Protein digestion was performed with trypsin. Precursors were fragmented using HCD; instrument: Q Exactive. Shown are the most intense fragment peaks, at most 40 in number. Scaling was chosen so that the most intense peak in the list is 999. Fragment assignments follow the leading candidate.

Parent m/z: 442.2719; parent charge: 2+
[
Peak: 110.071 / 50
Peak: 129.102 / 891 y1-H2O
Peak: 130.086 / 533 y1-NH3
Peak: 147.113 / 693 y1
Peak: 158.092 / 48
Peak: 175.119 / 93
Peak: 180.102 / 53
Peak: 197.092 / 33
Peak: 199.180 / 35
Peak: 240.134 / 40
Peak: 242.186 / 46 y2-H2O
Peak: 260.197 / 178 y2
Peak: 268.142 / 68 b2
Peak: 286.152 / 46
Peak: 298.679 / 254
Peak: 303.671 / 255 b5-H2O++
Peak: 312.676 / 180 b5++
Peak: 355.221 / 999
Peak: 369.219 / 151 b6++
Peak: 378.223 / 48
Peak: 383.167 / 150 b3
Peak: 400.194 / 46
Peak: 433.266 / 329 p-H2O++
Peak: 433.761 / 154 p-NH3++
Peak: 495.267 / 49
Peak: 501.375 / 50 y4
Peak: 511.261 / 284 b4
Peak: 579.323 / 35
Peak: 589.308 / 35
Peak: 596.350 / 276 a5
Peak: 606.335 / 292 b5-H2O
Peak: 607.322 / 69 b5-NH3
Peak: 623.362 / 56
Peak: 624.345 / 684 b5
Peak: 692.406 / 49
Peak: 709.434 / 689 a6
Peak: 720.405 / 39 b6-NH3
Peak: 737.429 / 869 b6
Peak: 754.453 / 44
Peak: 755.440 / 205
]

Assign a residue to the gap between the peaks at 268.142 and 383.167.
The gap equals 115.025 and corresponds to aspartate (D), which has a residue mass of 115.027.

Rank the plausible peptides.
[-17.0265]-QRDKLIK [very strong]

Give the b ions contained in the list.
b2, b3, b4, b5 and b6.